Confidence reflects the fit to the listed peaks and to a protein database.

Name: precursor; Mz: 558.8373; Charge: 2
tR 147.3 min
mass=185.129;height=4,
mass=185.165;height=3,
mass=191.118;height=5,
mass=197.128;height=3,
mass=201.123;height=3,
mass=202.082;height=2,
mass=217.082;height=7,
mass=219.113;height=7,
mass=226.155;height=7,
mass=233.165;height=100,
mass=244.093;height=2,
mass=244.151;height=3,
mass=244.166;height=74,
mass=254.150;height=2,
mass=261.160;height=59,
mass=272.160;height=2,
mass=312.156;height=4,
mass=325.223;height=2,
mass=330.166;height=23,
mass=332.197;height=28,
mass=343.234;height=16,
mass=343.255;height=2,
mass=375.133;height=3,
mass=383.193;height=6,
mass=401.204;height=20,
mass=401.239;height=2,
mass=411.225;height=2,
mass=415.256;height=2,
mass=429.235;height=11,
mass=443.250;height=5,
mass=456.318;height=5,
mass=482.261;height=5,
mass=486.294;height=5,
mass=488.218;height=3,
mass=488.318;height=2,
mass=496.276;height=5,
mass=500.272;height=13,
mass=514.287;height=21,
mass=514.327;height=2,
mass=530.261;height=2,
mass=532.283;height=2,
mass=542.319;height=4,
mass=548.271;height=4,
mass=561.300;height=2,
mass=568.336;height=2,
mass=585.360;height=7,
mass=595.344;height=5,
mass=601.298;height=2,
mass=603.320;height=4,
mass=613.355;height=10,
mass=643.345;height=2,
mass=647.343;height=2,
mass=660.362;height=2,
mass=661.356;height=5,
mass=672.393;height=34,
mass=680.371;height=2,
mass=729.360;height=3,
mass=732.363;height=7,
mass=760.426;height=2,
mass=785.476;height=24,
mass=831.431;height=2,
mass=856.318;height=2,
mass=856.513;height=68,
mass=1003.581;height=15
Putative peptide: LFAISEIVPK
Assignment confidence: 99%
Other candidates: -
PTMs: none
Formula: C54H89N11O14
Calculated mass: 1115.6590 Da
Precursor mass error: +0.9 ppm
Bonds covered: 8 of 9
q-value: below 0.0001
Species: Chlorobaculum tepidum
Measured neutral mass: 1115.660 Da
Fragment ions: 244.17 y2, 343.23 y3, 456.32 y4, 585.36 y5, 672.39 y6, 785.48 y7, 856.51 y8, 1003.58 y9, 261.16 b2, 332.20 b3, 661.36 b6, 226.16 y2-H2O, 325.22 y3-H2O, 568.34 y5-NH3, 643.35 b6-H2O, 233.17 a2, 185.13 internal AI, 191.12 internal FA-CO, 197.13 internal VP, 201.12 internal IS, 217.08 internal SE, 219.11 internal FA, 254.15 internal AIS-H2O, 272.16 internal AIS, 312.16 internal ISE-H2O, 330.17 internal ISE, 401.20 internal AISE, 429.24 internal SEIV, 443.25 internal ISEI

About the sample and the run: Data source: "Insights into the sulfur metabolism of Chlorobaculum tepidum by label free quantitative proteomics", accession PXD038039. This sample is of Chlorobaculum tepidum TLS origin. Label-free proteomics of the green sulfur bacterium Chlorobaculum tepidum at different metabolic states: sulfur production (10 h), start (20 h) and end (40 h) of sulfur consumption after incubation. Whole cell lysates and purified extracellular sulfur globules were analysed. Sample conditions: material: whole cell lysate; time: 40 hours post incubation. Peptides were generated by digestion with trypsin. The technique used to fragment the peptides was HCD.